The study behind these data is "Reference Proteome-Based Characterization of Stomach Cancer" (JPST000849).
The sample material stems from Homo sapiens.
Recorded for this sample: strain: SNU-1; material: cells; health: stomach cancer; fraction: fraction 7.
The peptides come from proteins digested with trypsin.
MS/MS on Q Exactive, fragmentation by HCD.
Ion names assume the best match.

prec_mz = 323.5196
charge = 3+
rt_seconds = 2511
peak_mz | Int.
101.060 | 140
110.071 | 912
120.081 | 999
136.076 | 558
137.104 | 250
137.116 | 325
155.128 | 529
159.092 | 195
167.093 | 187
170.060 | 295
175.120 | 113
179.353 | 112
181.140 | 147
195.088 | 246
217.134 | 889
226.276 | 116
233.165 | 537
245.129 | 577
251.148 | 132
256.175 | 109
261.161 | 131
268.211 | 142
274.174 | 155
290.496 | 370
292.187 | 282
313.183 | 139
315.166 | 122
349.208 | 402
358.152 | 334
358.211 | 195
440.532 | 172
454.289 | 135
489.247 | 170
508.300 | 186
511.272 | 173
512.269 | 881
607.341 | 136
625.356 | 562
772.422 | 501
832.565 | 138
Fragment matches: y1 (155.13), y2 (292.19), y3 (349.21), y4 (512.27), y5 (625.36), y5^2 (313.18), y6 (772.42), y7^3 (290.50), y1-18 (137.12), y2-18 (274.17), int GH-28 (167.09), int GH (195.09), int PF-28 (217.13), int FI-28 (233.17), int PF (245.13), int FI (261.16), int YGH (358.15), int PFI (358.21), H immonium (110.07), F immonium (120.08), Y immonium (136.08)
Candidates, best first:
1) VPFIYGHK[+8.0142] 99%
Mods: a heavy SILAC label on K8; Formula: C42[13C]6H69N9[15N]2O10; Precursor mass error: -0.1 ppm; Intensity explained: 76%; Bond coverage: 7 of 7; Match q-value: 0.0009; From protein: Very-long-chain enoyl-CoA reductase (TECR, Q9NZ01); Residues: 109-116; Organism: Homo sapiens; Observed mass: 967.537 Da; Stretches of unproven order: none